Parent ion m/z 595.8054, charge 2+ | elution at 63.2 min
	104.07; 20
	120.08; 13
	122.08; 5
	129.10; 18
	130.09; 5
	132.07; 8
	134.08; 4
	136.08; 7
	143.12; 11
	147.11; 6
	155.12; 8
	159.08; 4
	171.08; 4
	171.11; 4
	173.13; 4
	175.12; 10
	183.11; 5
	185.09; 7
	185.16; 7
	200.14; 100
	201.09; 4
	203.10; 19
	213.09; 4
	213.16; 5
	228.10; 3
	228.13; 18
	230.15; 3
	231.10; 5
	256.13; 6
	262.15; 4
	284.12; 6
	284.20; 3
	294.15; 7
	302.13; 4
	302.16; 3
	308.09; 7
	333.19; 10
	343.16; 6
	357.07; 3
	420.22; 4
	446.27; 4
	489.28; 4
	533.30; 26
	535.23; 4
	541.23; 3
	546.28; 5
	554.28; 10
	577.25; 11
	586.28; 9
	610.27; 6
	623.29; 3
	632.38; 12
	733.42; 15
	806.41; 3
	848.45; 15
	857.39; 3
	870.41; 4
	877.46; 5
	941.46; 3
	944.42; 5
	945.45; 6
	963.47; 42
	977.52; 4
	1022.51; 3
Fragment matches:
159.08,int AS
175.12,y1
200.14,a2
228.13,b2
262.15,y2
333.19,y3
343.16,b3
446.27,y4
533.30,y5
541.23,b5-H2O
632.38,y6
733.42,y7
848.45,y8
963.47,y9
Match: [Carbamidomethyl]-GLDDTVSIASR
Chance of being right: 0.60
Other possibilities: n/a

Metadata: The analysed material came from Homo sapiens. Sample conditions: material: CD4+ T helper cells (TH0 culture); treatment: UV crosslinking; extract: oligo-dT RNA interactome capture eluate, RNase treated. Digestion: trypsin. The instrument in this experiment was Q Exactive HF; ions were fragmented by HCD.